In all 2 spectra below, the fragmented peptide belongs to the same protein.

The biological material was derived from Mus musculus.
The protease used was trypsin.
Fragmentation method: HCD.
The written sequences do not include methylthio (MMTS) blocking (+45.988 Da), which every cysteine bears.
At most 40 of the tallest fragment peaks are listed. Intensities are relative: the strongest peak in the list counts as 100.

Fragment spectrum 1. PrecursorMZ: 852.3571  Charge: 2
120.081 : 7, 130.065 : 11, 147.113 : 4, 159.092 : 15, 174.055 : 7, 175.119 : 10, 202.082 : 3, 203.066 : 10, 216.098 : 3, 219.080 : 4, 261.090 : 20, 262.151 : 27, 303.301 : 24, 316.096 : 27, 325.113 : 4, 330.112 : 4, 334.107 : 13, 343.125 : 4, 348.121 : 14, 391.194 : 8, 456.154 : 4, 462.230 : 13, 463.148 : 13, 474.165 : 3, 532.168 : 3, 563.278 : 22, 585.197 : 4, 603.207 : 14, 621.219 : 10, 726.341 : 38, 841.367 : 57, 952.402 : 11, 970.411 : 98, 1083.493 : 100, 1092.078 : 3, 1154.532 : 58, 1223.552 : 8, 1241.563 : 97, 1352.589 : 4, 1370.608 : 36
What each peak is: y1 = 175.12; y2 = 262.15; y3 = 391.19; y4 = 462.23; y5 = 563.28; y6 = 726.34; y7 = 841.37; y8 = 970.41; y9 = 1083.49; y10 = 1154.53; y11 = 1241.56; y12 = 1370.61; b2 = 203.07; b3 = 334.11; b4 = 463.15; b6 = 621.22; y8-H2O = 952.40; y11-H2O = 1223.55; y12-H2O = 1352.59; b3-H2O = 316.10; b5-H2O = 532.17; b6-H2O = 603.21; internal SM = 219.08; internal ME = 261.09; internal SME-H2O = 330.11; internal SME = 348.12
Proposed sequence: DSMESALEDYTAESR 0.99

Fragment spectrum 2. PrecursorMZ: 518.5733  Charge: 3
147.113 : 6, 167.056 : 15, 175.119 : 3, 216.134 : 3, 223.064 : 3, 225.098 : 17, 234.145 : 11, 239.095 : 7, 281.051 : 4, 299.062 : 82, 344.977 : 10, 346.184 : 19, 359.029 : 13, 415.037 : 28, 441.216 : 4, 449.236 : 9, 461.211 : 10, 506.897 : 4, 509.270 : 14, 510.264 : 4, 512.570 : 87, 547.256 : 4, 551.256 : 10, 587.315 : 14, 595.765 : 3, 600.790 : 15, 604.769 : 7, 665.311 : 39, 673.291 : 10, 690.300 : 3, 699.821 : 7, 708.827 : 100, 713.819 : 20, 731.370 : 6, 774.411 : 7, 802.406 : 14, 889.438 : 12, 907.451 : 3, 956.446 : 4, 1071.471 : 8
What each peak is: y1 = 175.12; y3 = 346.18; y4 = 461.21; y6 = 673.29; y10^2 = 551.26; y11^2 = 600.79; y12^2 = 665.31; y13^2 = 708.83; b2 = 225.10; b8^2 = 441.22; b10^2 = 547.26; b11^2 = 604.77; b13^2 = 690.30; y13-H2O^2 = 699.82; b11-H2O^2 = 595.77; prec-H2O^3 = 512.57
Proposed sequence: HSEVSGQRPDDGNR 0.99

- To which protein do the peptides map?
  Little elongation complex subunit 1 (Ice1, E9Q286).